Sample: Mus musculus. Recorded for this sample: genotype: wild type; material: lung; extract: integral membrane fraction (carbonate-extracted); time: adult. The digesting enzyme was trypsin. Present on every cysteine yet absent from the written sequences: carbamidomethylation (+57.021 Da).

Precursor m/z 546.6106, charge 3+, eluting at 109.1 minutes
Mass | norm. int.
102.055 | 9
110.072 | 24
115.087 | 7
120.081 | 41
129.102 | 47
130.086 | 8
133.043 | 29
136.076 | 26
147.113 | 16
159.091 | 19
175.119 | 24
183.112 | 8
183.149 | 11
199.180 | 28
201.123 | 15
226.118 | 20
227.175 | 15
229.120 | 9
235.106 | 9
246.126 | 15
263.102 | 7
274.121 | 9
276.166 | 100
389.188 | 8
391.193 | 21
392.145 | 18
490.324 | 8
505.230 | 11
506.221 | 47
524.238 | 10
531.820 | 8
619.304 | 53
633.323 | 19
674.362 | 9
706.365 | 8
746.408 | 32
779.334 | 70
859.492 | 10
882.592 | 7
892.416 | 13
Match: LKDFELLCLDDTR
Reliability: very high
Could also be: -
PTMs: only the fixed ones
Theoretical neutral mass: 1636.8131 Da
Precursor error: -1.9 ppm
Matched intensity: 71%
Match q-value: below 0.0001
From protein: Lactotransferrin (Ltf, P08071)
Protein's organism: Mus musculus
Neutral mass: 1636.810 Da
Marked peaks:
175.12,y(1)
276.17,y(2)
391.19,y(3)
506.22,y(4)
619.30,y(5)
779.33,y(6)
892.42,y(7)
633.32,b(5)
746.41,b(6)
859.49,b(7)
199.18,int LL-CO
201.12,int LD-CO
227.18,int LL
229.12,int LD
235.11,int DF-CO
246.13,int LC-CO
263.10,int DF
274.12,int LC
392.15,int DFE
505.23,int DFEL
102.06,imm E
120.08,imm F
133.04,imm C(cam)